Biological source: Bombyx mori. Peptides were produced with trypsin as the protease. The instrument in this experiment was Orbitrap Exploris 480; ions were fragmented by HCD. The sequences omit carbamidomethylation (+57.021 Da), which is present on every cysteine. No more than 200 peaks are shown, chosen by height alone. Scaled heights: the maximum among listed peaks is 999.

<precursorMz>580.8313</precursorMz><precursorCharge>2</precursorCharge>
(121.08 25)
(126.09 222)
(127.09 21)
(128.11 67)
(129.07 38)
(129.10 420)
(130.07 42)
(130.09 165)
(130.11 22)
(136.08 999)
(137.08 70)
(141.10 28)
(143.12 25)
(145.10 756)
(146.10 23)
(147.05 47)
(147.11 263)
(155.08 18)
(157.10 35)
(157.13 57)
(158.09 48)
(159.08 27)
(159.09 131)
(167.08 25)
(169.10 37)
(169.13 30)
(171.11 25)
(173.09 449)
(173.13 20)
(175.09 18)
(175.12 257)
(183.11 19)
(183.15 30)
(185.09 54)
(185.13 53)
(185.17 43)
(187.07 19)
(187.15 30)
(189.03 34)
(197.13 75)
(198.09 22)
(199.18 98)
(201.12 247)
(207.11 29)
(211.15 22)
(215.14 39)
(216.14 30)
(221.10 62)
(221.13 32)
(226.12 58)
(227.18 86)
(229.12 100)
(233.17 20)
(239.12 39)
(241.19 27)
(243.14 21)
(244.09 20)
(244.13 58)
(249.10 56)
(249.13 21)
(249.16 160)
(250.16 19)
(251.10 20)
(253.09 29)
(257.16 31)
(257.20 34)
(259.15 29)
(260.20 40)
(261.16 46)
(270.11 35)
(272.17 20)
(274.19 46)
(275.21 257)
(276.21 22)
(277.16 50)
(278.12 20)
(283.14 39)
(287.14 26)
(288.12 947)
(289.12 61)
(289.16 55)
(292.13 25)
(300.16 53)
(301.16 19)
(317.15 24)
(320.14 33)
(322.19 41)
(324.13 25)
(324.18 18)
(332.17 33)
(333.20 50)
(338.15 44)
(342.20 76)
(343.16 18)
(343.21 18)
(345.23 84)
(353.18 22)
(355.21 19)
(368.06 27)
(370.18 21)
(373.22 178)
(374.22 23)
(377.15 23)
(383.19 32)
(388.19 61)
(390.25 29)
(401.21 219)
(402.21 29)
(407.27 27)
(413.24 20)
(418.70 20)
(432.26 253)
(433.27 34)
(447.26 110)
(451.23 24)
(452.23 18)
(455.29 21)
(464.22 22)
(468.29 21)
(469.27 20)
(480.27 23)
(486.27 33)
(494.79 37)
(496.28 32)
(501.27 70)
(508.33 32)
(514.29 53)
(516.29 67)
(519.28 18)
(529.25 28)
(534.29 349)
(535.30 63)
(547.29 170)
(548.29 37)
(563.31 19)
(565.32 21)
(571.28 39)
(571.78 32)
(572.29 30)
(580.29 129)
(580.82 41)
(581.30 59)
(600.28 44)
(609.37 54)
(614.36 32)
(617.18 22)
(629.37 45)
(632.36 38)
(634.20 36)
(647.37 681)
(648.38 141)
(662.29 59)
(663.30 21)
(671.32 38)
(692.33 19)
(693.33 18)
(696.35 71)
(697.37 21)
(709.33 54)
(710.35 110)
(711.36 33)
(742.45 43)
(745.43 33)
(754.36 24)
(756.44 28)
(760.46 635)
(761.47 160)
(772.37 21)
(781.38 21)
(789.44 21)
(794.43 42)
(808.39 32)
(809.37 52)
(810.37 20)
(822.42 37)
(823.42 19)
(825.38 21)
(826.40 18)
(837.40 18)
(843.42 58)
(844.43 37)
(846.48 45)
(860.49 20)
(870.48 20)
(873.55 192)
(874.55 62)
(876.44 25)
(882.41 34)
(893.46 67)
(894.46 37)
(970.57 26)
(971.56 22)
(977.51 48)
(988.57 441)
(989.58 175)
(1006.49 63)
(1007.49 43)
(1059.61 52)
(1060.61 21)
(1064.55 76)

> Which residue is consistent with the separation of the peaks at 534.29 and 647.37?
The gap equals 113.08 and corresponds to leucine or isoleucine (L/I), which has a residue mass of 113.08.

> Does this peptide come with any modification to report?
No reportable modification.

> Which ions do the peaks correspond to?
129.10 = y1-H2O; 130.09 = y1-NH3; 130.11 = y1-H2O isotope; 145.10 = a2; 146.10 = a2 isotope; 147.11 = y1; 155.08 = b2-H2O; 173.09 = b2; 173.13 = LS-CO internal; 183.11 = LS-H2O internal; 199.18 = II-CO internal; 201.12 = LS internal; 216.14 = DK-CO internal; 227.18 = II internal; 229.12 = DI internal; 244.13 = DK internal; 257.20 = y2-H2O; 270.11 = b3-H2O; 275.21 = y2; 276.21 = y2 isotope; 288.12 = b3; 289.12 = b3 isotope; 300.16 = ADI internal; 342.20 = DII internal; 343.21 = DII internal isotope; 383.19 = b4-H2O; 388.19 = SGDK internal; 401.21 = b4; 402.21 = b4 isotope; 413.24 = ADII internal; 447.26 = y4; 455.29 = DIIL internal; 494.79 = y9++; 496.28 = b5-H2O; 514.29 = b5; 534.29 = y5; 535.30 = y5 isotope; 609.37 = b6-H2O; 629.37 = y6-H2O; 647.37 = y6; 648.38 = y6 isotope; 742.45 = y7-H2O; 760.46 = y7; 761.47 = y7 isotope; 873.55 = y8; 874.55 = y8 isotope; 970.57 = y9-H2O; 971.56 = y9-H2O isotope; 988.57 = y9; 989.58 = y9 isotope; 1059.61 = y10; 1060.61 = y10 isotope

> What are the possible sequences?
TADIILSGDKK (0.99)

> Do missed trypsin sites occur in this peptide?
1 skipped, after K10.

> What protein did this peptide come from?
Apolipophorins (A0A8R2AHC4), residues 2350 to 2360 (other genes whose proteins hold it: 2).